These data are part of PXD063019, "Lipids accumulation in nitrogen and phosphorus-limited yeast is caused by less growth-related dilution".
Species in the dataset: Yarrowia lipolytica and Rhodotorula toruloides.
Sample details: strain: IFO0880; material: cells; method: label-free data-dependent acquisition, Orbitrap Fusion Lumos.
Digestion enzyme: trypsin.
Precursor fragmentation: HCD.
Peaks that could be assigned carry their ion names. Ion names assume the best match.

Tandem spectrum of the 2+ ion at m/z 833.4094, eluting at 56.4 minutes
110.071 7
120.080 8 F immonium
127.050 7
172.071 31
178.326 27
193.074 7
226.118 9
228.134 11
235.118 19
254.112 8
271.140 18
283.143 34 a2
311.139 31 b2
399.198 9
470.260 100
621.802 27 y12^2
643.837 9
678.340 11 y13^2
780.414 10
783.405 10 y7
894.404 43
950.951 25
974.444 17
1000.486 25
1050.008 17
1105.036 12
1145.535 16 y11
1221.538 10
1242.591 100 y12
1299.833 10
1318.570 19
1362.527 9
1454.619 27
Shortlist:
#1 FYLPSSSTYATATTR 0.90
Mods: none
Elemental formula: C75H112N18O25
Calculated mass: 1664.8046 Da
Mass error: -0.2 ppm
Intensity explained: 33%
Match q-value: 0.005
Measured neutral mass: 1664.804 Da
Likely also present: GNVQVVLPHVTESYSSSQDPPEK, 3+, precursor 833.08. Ions: b2 172.071, b3 271.140, b4 399.198, y4 470.260, y9 974.444, y13 1454.619